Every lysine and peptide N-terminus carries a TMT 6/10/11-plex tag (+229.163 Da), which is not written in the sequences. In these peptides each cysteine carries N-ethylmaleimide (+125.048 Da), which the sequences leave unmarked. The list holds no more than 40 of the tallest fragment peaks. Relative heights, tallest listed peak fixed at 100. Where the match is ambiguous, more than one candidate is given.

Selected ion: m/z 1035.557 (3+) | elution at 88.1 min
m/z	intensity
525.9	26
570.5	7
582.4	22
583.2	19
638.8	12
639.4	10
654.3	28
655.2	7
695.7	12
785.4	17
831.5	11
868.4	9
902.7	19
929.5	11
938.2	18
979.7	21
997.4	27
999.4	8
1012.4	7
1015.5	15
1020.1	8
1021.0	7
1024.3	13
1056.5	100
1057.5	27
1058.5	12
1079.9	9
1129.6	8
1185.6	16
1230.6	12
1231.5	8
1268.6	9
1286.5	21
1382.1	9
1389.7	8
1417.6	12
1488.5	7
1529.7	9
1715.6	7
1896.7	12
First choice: IVGAPMHDLLLWNNATVTTCHSK
Estimated confidence: near certain
PTMs: only the fixed ones | Molecular formula: C133[13C]8H224N34[15N]2O38S2 | Calculated mass: 3103.6353 Da | Share of listed intensity explained: 38% | Bonds covered: 10 of 22 | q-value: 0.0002 | Organism: Mus musculus | Order not shown by the fragments: V2-A4, P5-D8, V17-T18, T19-K23
Fragment matches: y5 at 929.5; y7 at 1129.6; y8 at 1230.6; y11 at 1529.7; y12 at 1715.6; y19++ at 1268.6; y22++ at 1382.1; b4 at 570.5; b8++ at 525.9; b10++ at 638.8; b11 at 1389.7; b11++ at 695.7; b14++ at 902.7; b15++ at 938.2; y6-H2O at 1012.4; b16-H2O++ at 979.7; b18-H2O++ at 1079.9; b9++ or y3-H2O at 582.4; y8 M+1 at 1231.5

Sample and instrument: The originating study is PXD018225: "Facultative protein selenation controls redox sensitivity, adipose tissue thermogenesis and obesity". The sample was sourced from Mus musculus. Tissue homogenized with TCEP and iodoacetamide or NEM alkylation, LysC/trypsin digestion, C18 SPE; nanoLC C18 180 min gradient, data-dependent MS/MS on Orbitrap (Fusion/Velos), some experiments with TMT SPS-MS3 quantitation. The peptides come from proteins digested with trypsin. The spectra come from LTQ Orbitrap Velos, and fragmentation was by CID. Fragments were measured at unit resolution, so match them within 0.5 m/z.